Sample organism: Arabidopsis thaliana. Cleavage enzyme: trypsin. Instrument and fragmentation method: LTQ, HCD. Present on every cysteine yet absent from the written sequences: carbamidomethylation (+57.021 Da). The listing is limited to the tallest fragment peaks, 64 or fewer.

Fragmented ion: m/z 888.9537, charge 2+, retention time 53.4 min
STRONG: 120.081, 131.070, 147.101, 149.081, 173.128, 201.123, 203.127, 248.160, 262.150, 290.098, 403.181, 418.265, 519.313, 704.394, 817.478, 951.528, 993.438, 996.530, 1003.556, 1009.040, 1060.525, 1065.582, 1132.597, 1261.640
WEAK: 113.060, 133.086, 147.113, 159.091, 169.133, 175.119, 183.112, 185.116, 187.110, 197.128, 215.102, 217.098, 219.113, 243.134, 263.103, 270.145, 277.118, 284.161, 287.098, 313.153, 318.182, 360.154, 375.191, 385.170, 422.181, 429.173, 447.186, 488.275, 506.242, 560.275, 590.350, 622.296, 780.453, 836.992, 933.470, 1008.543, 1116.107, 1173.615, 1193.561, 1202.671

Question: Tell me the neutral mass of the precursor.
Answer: Evaluating 2 × (m/z − 1.00728) gives 1775.893 Da.

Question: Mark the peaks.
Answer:
ion	m/z
y1	147.113
y2	248.160
y4	418.265
y5	519.313
y6	590.350
y7	704.394
y8	817.478
y9	1003.556
y10	1132.597
y11	1261.640
b2	201.123
b4	403.181
b2-H2O	183.112
b3-H2O	270.145
b4-H2O	385.170
a2	173.128
internal-SSD	290.098
imm W	159.091

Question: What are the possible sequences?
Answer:
1. LSSDLEEWLNATGLTK, probability 0.99